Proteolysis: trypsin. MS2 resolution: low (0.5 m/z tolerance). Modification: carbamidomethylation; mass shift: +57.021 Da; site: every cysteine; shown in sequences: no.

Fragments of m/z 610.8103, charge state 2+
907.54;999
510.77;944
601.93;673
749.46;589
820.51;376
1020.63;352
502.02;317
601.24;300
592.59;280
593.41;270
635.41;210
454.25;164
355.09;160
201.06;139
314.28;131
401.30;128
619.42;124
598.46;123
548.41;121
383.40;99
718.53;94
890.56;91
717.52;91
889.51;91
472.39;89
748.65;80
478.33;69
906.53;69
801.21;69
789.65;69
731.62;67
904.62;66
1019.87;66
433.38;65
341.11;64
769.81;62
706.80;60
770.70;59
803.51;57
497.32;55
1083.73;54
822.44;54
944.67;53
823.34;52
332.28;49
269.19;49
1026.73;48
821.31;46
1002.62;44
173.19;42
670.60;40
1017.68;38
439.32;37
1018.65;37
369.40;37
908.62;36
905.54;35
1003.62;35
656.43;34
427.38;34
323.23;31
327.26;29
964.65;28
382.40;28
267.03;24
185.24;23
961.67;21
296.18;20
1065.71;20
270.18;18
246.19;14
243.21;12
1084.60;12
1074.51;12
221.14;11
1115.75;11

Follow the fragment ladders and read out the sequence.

The neutral mass is 1219.606 Da for the 2+ precursor at m/z 610.8103.

For the y series, read from the C-terminus and start from water plus a proton (19.018):
y(n) 185.24: +166.22 = a gap, not read here
y(n) 332.28: +147.04 = F
y(n) 433.38: +101.10 = T
y(n) 548.41: +115.03 = D
y(n) 635.41: +87.00 = S
y(n) 749.46: +114.05 = N
y(n) 820.51: +71.05 = A
y(n) 907.54: +87.03 = S
y(n) 1020.63: +113.09 = L/I
Mass difference, last y ion to MH+: 199.98 = a gap consistent with A + E, or L/I + S, or T + V

b series | from N-terminus | start H+ (1.007):
b(n) 314.28: +313.27 = a gap, not read here
b(n) 401.30: +87.02 = S
b(n) 472.39: +71.09 = A
b(n) 889.51: +417.12 = a gap, not read here
Last b ion to whole peptide (MH+, less water): 313.09 = a gap, not read here

What the steps support is (199.98 Da)LSANSDTF(166.22 Da); they leave the rest open. Leu and Ile weigh the same, so both are written L.

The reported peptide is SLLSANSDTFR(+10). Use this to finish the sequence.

The gap of 199.98 is SL, calculated 200.116.
The gap of 166.22 is R(+10), calculated 166.109.
Total: 1219.607 Da calculated, 1219.606 Da from the precursor.

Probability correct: 99%
Interpreted peaks:
mz,ion
173.19,a2
185.24,y1
314.28,b3
332.28,y2
383.40,b4-H2O
401.30,b4
433.38,y3
454.25,y8²⁺ or b5-H2O
472.39,b5
502.02,y9-H2O²⁺
510.77,y9²⁺
548.41,y4
601.93,precursor-H2O²⁺
635.41,y5
656.43,b7-NH3
749.46,y6
803.51,y7-NH3
820.51,y7
821.31,y7 M+1
889.51,b9
890.56,y8-NH3
907.54,y8
908.62,y8 M+1
1002.62,y9-H2O
1020.63,y9
1115.75,y10-H2O